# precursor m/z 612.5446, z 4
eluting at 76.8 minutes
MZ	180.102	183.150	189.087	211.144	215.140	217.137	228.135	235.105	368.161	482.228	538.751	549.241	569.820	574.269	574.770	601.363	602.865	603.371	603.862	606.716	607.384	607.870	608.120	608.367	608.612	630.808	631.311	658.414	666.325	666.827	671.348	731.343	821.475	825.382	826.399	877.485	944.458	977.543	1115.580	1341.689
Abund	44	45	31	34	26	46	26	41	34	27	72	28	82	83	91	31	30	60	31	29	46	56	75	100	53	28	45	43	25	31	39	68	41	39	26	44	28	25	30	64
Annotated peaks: 217.137 a2 | 601.363 y5 | 671.348 y11++ | 877.485 y7 | 1115.580 y9 | 1341.689 y11
Sequences that fit:
1. IMWVM[+15.9949]YEHPETHFEELALR - tentative, 40%
2. IM[+15.9949]WVMYEHPETHFEELALR - speculative, 20%

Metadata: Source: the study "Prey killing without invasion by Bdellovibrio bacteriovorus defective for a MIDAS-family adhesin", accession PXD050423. Sample conditions: organism: Escherichia coli prey with Bdellovibrio bacteriovorus predator; strain: B. bacteriovorus HD100 Δbd0875 on E. coli S17-1; material: empty bdelloplasts enriched by Percoll gradient; genotype: predator deletion of bd0875 (MIDAS adhesin). The peptides come from proteins digested with trypsin. The fragmentation method was HCD, and the measurements were made on Q Exactive.